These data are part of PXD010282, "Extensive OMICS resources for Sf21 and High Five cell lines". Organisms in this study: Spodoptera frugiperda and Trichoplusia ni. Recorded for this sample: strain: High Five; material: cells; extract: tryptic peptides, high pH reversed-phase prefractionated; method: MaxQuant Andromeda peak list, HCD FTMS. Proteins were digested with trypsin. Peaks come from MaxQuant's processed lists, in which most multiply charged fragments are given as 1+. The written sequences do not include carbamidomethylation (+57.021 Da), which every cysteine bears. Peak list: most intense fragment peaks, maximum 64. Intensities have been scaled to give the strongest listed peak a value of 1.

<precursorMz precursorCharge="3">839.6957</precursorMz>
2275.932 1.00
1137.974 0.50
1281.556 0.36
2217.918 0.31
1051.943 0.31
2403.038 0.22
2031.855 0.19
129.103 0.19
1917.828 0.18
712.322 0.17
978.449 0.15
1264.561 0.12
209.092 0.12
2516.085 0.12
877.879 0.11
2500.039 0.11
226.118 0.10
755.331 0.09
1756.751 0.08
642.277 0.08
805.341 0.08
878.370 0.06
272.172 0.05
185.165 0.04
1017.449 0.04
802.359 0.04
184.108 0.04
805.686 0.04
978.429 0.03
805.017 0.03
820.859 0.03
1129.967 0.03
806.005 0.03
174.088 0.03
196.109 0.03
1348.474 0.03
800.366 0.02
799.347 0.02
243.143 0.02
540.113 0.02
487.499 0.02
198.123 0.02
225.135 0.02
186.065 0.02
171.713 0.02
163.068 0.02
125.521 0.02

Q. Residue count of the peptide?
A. Residues: 21.

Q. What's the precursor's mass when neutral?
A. Applying (m/z − 1.00728) × 3 yields 2516.065 Da.

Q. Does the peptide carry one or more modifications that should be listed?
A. Modifications to report: none.

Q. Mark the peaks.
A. 225.135 [b(2)-H2O], 226.118 [b(2)-NH3], 243.143 [b(2)], 272.172 [y(2)], 755.331 [y(12)(2+)], 820.859 [y(13)(2+)], 877.879 [y(14)(2+)], 978.449 [y(7)], 1051.943 [y(17)(2+)], 1137.974 [y(19)(2+)], 1281.556 [y(10)], 1917.828 [y(15)], 2031.855 [y(16)], 2217.918 [y(18)], 2403.038 [y(20)]

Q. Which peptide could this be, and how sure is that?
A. NKGDANYNMLDTSDVCCMRPR
Confidence: 99%

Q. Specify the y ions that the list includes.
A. y2, y7, y10, y12, y13, y14, y15, y16, y17, y18, y19 and y20.